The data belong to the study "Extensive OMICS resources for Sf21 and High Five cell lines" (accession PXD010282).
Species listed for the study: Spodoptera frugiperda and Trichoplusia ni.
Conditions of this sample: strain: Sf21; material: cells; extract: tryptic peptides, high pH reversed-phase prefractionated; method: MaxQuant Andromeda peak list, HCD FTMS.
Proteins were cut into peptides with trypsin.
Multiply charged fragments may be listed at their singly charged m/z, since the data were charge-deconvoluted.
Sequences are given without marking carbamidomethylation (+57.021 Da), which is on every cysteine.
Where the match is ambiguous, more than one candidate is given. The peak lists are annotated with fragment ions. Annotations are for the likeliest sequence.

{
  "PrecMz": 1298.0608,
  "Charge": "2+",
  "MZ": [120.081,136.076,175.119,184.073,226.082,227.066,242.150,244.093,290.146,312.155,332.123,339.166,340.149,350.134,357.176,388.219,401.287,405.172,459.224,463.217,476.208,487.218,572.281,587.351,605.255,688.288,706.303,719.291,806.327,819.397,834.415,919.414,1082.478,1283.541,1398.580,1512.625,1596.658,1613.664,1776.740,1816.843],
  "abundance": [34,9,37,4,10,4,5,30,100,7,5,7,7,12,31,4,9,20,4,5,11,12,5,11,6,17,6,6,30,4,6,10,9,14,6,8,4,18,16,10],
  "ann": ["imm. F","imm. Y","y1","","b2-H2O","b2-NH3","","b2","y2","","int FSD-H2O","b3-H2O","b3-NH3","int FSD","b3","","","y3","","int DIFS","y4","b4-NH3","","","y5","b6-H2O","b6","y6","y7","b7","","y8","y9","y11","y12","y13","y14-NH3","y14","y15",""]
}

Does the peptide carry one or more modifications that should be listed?
Yes. What should be reported: deamidation on N20.

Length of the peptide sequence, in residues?
Length: 22 residues.

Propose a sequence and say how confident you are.
QDIFSDLYTNDSNYISNEAN(deam)DR
Certainty: 99%
Lower-ranked matches: none in contention

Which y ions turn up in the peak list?
y1, y2, y3, y4, y5, y6, y7, y8, y9, y11, y12, y13, y14 and y15.

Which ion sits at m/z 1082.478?
m/z: 1082.478 | Ion: y9 | Description: the last 9 residues (YISNEANDR), charge 1+

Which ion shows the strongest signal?
The m/z 290.146 peak is y2, meaning the last 2 residues (DR), charge 1+.

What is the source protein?
Eukaryotic translation initiation factor 4 gamma 3 isoform X1 (LOC118281452, A0A9R0DKE6, Spodoptera frugiperda), residues 370 to 391 (other genes whose proteins hold it: 1).